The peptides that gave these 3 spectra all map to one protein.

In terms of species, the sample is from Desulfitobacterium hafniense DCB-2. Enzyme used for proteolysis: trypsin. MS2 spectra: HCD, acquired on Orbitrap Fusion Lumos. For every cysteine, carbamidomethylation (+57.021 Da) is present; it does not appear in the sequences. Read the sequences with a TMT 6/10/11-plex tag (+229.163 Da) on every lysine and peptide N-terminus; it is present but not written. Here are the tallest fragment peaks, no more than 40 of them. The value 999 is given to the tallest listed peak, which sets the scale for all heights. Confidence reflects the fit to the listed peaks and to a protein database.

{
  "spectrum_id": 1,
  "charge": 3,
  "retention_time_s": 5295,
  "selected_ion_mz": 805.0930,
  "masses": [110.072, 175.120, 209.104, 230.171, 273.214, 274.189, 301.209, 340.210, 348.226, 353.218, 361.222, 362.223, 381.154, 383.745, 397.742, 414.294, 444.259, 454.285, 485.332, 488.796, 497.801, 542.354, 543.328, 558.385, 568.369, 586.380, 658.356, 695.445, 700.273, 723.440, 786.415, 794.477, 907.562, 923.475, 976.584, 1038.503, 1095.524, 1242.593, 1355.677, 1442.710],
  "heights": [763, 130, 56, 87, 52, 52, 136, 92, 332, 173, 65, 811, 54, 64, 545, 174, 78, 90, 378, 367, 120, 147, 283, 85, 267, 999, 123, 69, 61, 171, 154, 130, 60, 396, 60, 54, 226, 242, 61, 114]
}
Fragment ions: 110.072: H immonium; 175.120: y(1); 209.104: internal HA; 230.171: tag ion; 273.214: a(1); 274.189: y(2); 301.209: b(1); 353.218: b(5)-H2O++; 361.222: y(3); 362.223: b(5)++; 381.154: internal DHQ; 397.742: b(6)++; 414.294: b(2); 444.259: y(4)-CH4SO; 454.285: b(7)++; 485.332: b(3); 488.796: b(8)-H2O++; 497.801: b(8)++; 543.328: y(5)-CH4SO; 558.385: a(4); 568.369: b(4)-H2O; 586.380: b(4); 658.356: y(6)-CH4SO; 695.445: a(5); 723.440: b(5); 786.415: y(7)-CH4SO; 794.477: b(6); 907.562: b(7); 923.475: y(8)-CH4SO; 976.584: b(8)-H2O; 1038.503: y(9)-CH4SO; 1095.524: y(10)-CH4SO; 1242.593: y(11)-CH4SO; 1355.677: y(12)-CH4SO; 1442.710: y(13)-CH4SO
Proposed peptide: ALATHALSIFGDHQDVM[Oxidation]SVR - 0.99

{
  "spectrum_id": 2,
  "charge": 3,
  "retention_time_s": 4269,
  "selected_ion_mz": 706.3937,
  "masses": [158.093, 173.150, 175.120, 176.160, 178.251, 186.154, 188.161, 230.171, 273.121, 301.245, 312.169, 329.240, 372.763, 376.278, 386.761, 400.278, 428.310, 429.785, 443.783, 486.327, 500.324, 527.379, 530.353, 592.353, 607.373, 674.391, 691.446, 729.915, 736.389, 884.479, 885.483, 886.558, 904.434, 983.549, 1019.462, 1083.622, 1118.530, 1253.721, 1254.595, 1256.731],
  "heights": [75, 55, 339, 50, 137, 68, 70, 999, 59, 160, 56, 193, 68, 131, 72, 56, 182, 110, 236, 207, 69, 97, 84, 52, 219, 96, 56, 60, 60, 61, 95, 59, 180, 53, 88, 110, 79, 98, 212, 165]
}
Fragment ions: 158.093: y(1)-NH3; 175.120: y(1); 230.171: tag ion; 273.121: y(2)-NH3; 386.761: b(3)++; 443.783: b(4)++; 500.324: b(5)++; 607.373: b(7)++; 729.915: b(9)++; 886.558: b(4); 904.434: y(8); 1019.462: y(9); 1118.530: y(10)
Proposed peptide: KGQNIVDMNNAAIDR - 0.99

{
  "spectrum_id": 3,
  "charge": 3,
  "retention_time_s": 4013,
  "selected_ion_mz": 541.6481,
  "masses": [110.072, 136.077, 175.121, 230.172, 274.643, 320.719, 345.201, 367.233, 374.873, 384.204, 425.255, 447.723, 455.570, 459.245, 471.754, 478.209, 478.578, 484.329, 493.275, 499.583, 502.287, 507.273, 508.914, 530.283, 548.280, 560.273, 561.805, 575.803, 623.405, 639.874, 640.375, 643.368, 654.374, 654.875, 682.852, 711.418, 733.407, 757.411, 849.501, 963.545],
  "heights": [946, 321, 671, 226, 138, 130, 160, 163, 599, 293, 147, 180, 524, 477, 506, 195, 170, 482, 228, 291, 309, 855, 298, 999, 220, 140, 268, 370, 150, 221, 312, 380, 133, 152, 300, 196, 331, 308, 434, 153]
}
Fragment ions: 175.121: y(1); 230.172: tag ion; 320.719: y(5)++; 345.201: b(1); 425.255: y(7)-NH3++; 459.245: b(2); 484.329: y(4); 502.287: a(3); 530.283: b(3); 623.405: y(5)-NH3; 639.874: y(11)++; 640.375: y(11)++ 13C; 643.368: b(4); 757.411: b(5); 849.501: y(7)-NH3; 963.545: y(8)-NH3
Proposed peptide: DNALNPERPVLR - 0.99

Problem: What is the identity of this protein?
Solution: Pyruvate:ferredoxin oxidoreductase (Dhaf_0054, B8FY18).

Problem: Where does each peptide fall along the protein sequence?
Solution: ALATHALSIFGDHQDVMSVR (114-133), DNALNPERPVLR (204-215), KGQNIVDMNNAAIDR (591-605).

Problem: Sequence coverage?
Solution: That is 47 of 1176 residues, so 4%.